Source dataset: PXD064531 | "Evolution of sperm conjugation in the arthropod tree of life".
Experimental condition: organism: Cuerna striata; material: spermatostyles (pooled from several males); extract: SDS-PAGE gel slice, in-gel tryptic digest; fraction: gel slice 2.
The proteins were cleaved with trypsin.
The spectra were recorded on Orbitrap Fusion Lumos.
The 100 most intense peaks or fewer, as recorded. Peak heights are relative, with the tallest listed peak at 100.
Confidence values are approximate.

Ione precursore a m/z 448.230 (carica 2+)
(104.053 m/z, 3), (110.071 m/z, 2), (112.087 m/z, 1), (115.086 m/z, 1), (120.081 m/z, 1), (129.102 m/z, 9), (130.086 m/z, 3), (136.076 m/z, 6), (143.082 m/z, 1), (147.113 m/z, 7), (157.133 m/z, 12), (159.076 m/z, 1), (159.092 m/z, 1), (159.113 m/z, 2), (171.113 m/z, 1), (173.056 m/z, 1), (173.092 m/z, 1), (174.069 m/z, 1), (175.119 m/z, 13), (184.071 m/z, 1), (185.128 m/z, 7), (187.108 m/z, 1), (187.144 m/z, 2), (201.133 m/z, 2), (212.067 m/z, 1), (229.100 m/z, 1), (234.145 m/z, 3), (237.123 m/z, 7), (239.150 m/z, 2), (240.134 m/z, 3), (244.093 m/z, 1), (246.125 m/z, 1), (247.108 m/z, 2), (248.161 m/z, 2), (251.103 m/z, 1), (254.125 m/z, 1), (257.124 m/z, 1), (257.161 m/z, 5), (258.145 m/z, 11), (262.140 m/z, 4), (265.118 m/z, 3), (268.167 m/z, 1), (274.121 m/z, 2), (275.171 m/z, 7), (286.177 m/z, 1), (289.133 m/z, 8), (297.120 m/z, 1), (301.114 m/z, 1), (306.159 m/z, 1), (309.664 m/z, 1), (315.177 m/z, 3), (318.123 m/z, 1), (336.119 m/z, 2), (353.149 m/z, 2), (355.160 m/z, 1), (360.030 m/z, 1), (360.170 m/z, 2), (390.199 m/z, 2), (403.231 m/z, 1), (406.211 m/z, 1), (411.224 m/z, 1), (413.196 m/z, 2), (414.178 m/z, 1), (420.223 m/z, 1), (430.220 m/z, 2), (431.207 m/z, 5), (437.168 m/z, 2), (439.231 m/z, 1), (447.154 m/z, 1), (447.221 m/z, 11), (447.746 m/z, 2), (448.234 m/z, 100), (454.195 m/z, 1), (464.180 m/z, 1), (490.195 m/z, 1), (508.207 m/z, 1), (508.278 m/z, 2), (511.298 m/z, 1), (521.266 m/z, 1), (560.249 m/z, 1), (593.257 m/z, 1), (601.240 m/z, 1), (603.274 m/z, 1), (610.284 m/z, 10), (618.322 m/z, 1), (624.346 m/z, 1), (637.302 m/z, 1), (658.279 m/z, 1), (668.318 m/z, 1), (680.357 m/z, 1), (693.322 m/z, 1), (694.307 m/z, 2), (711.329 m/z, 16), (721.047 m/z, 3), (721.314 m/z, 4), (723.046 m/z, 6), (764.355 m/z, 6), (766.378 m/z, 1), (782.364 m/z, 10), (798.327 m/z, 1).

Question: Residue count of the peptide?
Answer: It has 8 residues.

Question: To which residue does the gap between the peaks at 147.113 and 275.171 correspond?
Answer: Gap 128.058: glutamine (Q), residue mass 128.059.

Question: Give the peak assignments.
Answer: [(147.113, "y1+ +K"), (275.171, "y2+ +Q"), (390.199, "y3+ +D"), (610.284, "y5+ +YG"), (711.329, "y6+ +T"), (782.364, "y7+ +A"), (185.128, "b2+ +LA"), (286.177, "b3+ +T"), (129.102, "y1-H2O+"), (130.086, "y1-NH3+"), (257.161, "y2-H2O+"), (258.145, "y2-NH3+"), (593.257, "y5-NH3+"), (693.322, "y6-H2O+"), (694.307, "y6-NH3+"), (764.355, "y7-H2O+"), (268.167, "b3-H2O+"), (603.274, "b6-H2O+"), (157.133, "a2+"), (173.056, "internal-GD"), (173.092, "internal-AT"), (237.123, "internal-TY-CO"), (244.093, "internal-DQ"), (247.108, "internal-TY-H2O"), (265.118, "internal-TY"), (301.114, "internal-GDQ"), (336.119, "internal-YGD"), (437.168, "internal-TYGD"), (464.180, "internal-YGDQ"), (136.076, "imm Y")]

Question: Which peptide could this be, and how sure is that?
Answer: LATYGDQK (high)

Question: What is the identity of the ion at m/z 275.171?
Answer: That peak, m/z 275.171, is y2+: the last 2 residues (QK), charge 1+.

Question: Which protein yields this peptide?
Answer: Aminopeptidase (g.39303, A0A1B6FHQ9, Cuerna arida), residues 764 to 771.

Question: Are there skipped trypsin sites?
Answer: None present.

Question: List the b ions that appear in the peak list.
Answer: b2 and b3.